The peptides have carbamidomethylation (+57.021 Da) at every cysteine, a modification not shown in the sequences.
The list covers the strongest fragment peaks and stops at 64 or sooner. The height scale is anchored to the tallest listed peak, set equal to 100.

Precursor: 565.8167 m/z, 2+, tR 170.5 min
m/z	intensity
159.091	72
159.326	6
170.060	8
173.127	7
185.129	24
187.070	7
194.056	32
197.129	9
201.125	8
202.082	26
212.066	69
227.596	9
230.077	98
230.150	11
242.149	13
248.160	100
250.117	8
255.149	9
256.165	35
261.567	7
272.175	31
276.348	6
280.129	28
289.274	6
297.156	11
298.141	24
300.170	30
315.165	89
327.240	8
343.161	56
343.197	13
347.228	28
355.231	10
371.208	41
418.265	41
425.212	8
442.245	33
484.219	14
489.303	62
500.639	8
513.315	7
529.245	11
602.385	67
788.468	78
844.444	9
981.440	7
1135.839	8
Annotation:
- y(2) +TK, 248.160
- y(3) +V, 347.228
- y(4) +A, 418.265
- y(5) +A, 489.303
- y(6) +L, 602.385
- y(7) +W, 788.468
- b(2) +[Formyl]-SN, 230.077
- b(3) +I, 343.161
- b(4) +W, 529.245
- y(2)-H2O, 230.150
- b(2)-H2O, 212.066
- a(2), 202.082
- a(3), 315.165
- int(VT-CO), 173.127
- int(LA), 185.129
- int(VT), 201.125
- int(AAV), 242.149
- int(LAA), 256.165
- int(IW-CO), 272.175
- int(IW), 300.170
- int(AAVT), 343.197
- int(LAAV), 355.231
- int(WLA), 371.208
- int(WLAA), 442.245
- immonium W, 159.091
Leading candidate: [Formyl]-SNIWLAAVTK, probability 85%
Modifications: formylation on the N-terminus | Monoisotopic mass: 1129.6132 Da | Intensity explained: 81% | Cleavages seen: 7 of 9 | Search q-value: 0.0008 | Taxon: Mus musculus | Precursor neutral mass: 1129.619 Da | Order taken from the database: S1-N2, T9-K10

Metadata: Material from Mus musculus was analysed. Protease: trypsin. These are HCD spectra acquired on Q Exactive.